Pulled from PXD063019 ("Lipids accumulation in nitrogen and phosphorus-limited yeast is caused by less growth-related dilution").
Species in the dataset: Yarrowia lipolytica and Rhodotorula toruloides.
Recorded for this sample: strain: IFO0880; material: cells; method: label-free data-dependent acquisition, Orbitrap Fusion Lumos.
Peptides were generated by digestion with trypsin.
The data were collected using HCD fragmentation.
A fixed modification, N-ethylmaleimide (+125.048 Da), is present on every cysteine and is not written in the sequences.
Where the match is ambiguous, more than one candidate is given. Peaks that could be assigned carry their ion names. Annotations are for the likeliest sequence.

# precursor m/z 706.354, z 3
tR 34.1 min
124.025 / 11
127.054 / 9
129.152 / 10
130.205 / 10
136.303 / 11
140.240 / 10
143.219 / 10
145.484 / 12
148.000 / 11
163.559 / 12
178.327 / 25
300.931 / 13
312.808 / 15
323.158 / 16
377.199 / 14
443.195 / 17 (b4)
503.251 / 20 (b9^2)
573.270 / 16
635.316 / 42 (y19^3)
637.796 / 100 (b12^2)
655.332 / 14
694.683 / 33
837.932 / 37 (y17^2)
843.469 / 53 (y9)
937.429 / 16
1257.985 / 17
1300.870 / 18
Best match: GRNDTAAYRGPDVGPSAVSAR - tentative